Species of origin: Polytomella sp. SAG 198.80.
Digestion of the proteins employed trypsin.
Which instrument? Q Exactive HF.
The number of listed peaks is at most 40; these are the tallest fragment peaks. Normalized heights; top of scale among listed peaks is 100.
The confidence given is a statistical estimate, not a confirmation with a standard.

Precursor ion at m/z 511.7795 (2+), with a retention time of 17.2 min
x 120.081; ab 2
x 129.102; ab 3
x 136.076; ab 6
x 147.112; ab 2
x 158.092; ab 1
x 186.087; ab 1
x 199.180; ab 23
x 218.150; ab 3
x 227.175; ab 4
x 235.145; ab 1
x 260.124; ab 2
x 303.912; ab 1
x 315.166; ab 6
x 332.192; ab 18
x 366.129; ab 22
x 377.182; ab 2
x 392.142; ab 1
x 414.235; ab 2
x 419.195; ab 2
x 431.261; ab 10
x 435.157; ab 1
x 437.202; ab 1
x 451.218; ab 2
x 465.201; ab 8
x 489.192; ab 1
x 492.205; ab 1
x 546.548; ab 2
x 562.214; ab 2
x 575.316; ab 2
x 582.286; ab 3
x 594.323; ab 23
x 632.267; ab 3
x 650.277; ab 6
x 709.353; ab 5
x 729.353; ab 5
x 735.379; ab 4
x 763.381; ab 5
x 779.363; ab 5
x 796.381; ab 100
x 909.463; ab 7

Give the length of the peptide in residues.
9 amino acid residues.

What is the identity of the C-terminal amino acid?
It is lysine (K).

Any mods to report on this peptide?
No, none to report.

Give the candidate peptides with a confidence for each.
- LISDYVNAK (firm)

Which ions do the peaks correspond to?
y1 (147.112); y2 (218.150); y3 (332.192); y4 (431.261); y5 (594.323); y6 (709.353); y7 (796.381); y8 (909.463); b2 (227.175); y1-H2O (129.102); y3-NH3 (315.166); y4-NH3 (414.235); y7-NH3 (779.363); a2 (199.180); int. NA-CO (158.092); int. NA (186.087); int. SDY (366.129); int. YVN (377.182); int. SDYV (465.201); int. DYVN (492.205); immonium Y (136.076)

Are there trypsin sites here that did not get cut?
Missed sites: 0.